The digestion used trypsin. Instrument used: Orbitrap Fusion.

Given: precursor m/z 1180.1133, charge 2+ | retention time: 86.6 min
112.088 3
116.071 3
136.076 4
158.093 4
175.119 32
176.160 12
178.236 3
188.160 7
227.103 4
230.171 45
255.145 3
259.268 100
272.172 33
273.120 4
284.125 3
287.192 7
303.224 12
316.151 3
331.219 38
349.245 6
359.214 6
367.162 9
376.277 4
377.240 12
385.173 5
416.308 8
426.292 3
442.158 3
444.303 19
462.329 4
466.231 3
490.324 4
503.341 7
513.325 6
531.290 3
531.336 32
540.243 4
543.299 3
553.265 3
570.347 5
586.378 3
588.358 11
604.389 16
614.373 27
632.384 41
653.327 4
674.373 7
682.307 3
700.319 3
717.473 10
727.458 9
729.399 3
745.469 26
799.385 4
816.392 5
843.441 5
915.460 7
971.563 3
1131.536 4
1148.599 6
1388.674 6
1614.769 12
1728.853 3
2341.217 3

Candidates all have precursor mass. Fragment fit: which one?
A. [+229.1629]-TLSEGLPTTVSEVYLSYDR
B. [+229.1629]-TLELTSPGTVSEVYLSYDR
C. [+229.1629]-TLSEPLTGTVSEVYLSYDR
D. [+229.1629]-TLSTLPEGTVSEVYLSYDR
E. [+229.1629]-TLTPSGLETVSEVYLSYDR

The answer is D.

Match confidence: 99%
Peak labels:
175.119,y1
540.243,y4
653.327,y5
816.392,y6
915.460,y7
1131.536,y9
1388.674,y12
1614.769,y14
331.219,b1
444.303,b2
531.336,b3
632.384,b4
745.469,b5
971.563,b7
158.093,y1-17
273.120,y2-17
426.292,b2-18
513.325,b3-18
614.373,b4-18
727.458,b5-18
303.224,a1
416.308,a2
503.341,a3
604.389,a4
717.473,a5
227.103,internal PE
284.125,internal PEG
316.151,internal VSE
385.173,internal PEGT
112.088,immonium R-17
136.076,immonium Y
230.171,cleaved tag